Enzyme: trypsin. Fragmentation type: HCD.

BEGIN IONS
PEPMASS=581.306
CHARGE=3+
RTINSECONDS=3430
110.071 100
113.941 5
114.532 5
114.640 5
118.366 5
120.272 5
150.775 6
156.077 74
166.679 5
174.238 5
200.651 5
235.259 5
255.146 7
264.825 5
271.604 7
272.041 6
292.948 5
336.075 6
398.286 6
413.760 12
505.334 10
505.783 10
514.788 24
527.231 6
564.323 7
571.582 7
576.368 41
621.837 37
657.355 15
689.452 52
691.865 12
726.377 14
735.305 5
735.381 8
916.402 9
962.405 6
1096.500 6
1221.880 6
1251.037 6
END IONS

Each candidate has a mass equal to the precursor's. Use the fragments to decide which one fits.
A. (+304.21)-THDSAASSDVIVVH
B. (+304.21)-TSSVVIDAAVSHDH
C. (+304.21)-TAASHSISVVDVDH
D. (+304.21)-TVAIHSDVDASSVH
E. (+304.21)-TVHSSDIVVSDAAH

D, namely (+304.21)-TVAIHSDVDASSVH. b and y ions that find a matching peak: 2 for A, 1 for B, 1 for C, 12 for D and 2 for E.

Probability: 99%
Marked peaks:
- 110.071: immonium H
- 156.077: y1
- 255.146: y2
- 413.760: b5++
- 505.334: b2
- 505.783: b7-H2O++
- 514.788: b7++
- 527.231: y10++
- 564.323: b8++
- 576.368: b3
- 621.837: b9++
- 657.355: b10++
- 689.452: b4
- 691.865: b11-H2O++
- 735.381: b12-H2O++
- 916.402: y9